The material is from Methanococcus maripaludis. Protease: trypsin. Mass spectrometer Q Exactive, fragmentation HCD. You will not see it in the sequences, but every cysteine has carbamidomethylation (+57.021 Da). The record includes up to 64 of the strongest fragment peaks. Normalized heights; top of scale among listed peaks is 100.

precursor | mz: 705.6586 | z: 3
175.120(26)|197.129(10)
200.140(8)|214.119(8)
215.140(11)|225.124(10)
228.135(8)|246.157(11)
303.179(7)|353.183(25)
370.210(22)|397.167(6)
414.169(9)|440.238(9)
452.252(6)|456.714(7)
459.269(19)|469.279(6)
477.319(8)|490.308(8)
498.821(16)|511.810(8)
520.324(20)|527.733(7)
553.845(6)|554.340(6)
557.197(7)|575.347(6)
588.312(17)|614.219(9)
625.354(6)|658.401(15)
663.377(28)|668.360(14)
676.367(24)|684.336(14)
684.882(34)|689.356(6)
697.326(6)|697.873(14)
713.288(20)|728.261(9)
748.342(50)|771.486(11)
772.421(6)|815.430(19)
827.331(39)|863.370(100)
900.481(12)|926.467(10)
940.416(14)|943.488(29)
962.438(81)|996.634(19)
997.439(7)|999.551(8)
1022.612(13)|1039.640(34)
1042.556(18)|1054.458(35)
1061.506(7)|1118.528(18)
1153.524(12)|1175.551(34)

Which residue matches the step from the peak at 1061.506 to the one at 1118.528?
For a gap of 57.022, the match is glycine (G), with residue mass 57.021.

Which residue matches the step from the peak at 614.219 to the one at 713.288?
Between the peaks lies a gap of 99.069, matching valine (V), for which the residue mass is 99.068.

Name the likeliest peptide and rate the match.
VCHCGVNIGGVVDCENVAR
P(correct): 0.99
Next best: none in contention

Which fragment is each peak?
175.120 → y1
246.157 → y2
459.269 → y4
588.312 → y5
748.342 → y6
863.370 → y7
962.438 → y8
1061.506 → y9
1118.528 → y10
1175.551 → y11
397.167 → b3
557.197 → b4
614.219 → b5
713.288 → b6
827.331 → b7
414.169 → b7^2
940.416 → b8
997.439 → b9
1054.458 → b10
527.733 → b10^2
1153.524 → b11
200.140 → internal NI-CO
214.119 → internal VN
228.135 → internal NI

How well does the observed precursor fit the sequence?
The calculated m/z equals 705.6558; accordingly, the error equals +4.0 ppm.

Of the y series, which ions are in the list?
y1, y2, y4, y5, y6, y7, y8, y9, y10 and y11.